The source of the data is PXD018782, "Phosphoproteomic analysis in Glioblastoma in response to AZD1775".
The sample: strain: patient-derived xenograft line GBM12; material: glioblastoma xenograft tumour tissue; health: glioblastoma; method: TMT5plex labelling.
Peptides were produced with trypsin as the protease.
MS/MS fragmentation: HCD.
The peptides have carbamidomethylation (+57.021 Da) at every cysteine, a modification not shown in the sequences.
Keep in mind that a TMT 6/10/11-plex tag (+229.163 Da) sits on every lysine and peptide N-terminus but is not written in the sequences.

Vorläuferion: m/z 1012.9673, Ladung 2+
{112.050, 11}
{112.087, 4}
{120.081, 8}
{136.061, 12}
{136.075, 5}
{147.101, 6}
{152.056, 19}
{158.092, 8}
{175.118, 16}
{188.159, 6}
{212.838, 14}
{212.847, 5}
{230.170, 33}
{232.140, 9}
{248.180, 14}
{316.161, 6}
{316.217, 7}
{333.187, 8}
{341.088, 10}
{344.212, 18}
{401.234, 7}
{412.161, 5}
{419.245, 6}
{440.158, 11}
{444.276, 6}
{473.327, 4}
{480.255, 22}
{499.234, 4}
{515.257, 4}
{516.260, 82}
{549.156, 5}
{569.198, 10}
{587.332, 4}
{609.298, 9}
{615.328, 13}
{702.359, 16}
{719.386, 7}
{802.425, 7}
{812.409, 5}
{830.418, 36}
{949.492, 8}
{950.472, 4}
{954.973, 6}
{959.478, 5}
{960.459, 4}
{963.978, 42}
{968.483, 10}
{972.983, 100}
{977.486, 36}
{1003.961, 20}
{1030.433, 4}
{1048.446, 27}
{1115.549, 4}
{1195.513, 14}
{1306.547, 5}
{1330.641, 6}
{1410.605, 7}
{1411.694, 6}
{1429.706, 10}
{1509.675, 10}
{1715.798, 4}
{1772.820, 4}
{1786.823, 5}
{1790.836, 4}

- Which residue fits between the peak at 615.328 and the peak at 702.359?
  Observed difference: 87.031. Matching residue: serine (S). Residue mass: 87.032.

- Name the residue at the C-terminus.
  The residue is arginine (R).

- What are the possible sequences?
    NGDVSQFPY(ph)VEFTGR: near certain, 99%

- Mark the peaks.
  m/z 112.087: immonium R-NH3
m/z 120.081: immonium F
m/z 136.075: immonium Y
m/z 158.092: y1-NH3
m/z 175.118: y1
m/z 230.170: intact tag
m/z 232.140: y2
m/z 316.161: y3-NH3
m/z 316.217: a1
m/z 333.187: y3
m/z 341.088: PY(ph) internal
m/z 344.212: b1
m/z 401.234: b2
m/z 440.158: PY(ph)V internal
m/z 480.255: y4
m/z 499.234: b3-NH3
m/z 516.260: b3
m/z 569.198: PY(ph)VE internal
m/z 587.332: a4
m/z 609.298: y5
m/z 615.328: b4
m/z 702.359: b5
m/z 802.425: a6
m/z 812.409: b6-H2O
m/z 830.418: b6
m/z 949.492: a7
m/z 959.478: b7-H2O
m/z 960.459: b7-NH3
m/z 963.978: precursor-H3PO4++
m/z 977.486: b7
m/z 1003.961: precursor-H2O++
m/z 1030.433: y8-H2O
m/z 1048.446: y8
m/z 1195.513: y9
m/z 1306.547: y10-NH3
m/z 1410.605: y11
m/z 1509.675: y12